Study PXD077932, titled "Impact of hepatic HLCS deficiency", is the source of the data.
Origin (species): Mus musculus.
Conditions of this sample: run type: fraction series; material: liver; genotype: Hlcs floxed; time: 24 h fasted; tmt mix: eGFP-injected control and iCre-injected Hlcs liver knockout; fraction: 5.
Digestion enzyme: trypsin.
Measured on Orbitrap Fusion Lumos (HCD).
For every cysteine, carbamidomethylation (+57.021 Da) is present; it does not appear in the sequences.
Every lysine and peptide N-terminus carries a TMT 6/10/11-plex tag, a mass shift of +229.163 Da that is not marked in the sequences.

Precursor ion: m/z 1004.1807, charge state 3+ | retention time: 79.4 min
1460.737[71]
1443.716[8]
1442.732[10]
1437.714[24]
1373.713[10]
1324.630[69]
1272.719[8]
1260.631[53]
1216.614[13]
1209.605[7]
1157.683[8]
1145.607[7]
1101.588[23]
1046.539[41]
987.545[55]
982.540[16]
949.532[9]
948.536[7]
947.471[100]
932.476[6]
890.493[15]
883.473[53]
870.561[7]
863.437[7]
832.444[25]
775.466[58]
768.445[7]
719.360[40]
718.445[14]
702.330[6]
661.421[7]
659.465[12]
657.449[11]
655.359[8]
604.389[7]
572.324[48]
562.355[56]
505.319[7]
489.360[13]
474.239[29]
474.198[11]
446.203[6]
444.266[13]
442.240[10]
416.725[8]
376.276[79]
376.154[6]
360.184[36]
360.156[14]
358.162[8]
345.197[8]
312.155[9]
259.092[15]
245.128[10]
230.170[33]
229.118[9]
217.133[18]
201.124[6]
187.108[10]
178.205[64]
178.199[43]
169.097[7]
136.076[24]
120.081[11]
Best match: DVQM[+15.9949]LDVYDLIPFDNPDGGVWK 99%
Modifications: oxidation on M4; Calculated mass: 3009.5200 Da; Precursor mass error: +0.1 ppm; Explained intensity: 76%; Bond coverage: 20 of 21; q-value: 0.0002; Source protein: Alpha-mannosidase 2 (Man2a1, P27046)
Fragment annotation:
- 120.081: immonium F
- 136.076: immonium Y
- 201.124: internal LD-28
- 217.133: internal PF-28
- 229.118: internal LD
- 230.170: cleaved tag
- 245.128: internal PF
- 345.197: b1
- 360.156: internal PFD
- 376.154: internal M[+15.9949]LD
- 376.276: y1
- 444.266: b2
- 474.198: internal PFDN
- 562.355: y2
- 572.324: b3
- 655.359: b4-64
- 661.421: y3
- 702.330: b4-17
- 718.445: y4
- 719.360: b4
- 768.445: b5-64
- 775.466: y5
- 832.444: b5
- 883.473: b6-64
- 890.493: y6
- 947.471: b6
- 982.540: b7-64
- 987.545: y7
- 1046.539: b7
- 1101.588: y8
- 1145.607: b8-64
- 1209.605: b8
- 1216.614: y9
- 1260.631: b9-64
- 1324.630: b9
- 1373.713: b10-64
- 1437.714: b10
- 1442.732: y11-18
- 1443.716: y11-17
- 1460.737: y11